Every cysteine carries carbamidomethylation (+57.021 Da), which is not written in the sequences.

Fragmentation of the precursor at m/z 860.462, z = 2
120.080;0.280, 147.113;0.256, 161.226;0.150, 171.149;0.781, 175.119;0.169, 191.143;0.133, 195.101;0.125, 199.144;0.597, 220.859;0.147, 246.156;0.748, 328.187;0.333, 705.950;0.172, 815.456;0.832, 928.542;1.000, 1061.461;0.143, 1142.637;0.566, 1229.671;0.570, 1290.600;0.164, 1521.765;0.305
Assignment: VVEYSDVILEVLDAR
Estimated probability: 0.99
Modified residues: none
Formula: C77H126N18O26
Monoisotopic mass: 1718.9091 Da
Intensity explained: 79%
Species: Mus musculus
Observed mass: 1718.909 Da
Residues whose order the peaks leave open: D6-V7, L9-D13
Peak identities: 928.542 y8+; 815.456 y7+; 171.149 a2+; 246.156 y2+; 199.144 b2+; 1229.671 y11+; 1142.637 y10+; 328.187 b3+; 1521.765 y13+; 175.119 y1+

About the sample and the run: Material from Mus musculus was analysed. Recorded for this sample: strain: Pkd1 flox/flox; Pax8rtTA; TetOCre; material: primary kidney cell culture; extract: anti-Anks3 immunoprecipitate, 75 kDa gel band. Proteolysis was carried out with trypsin. The mass spectrometer was Q Exactive Plus.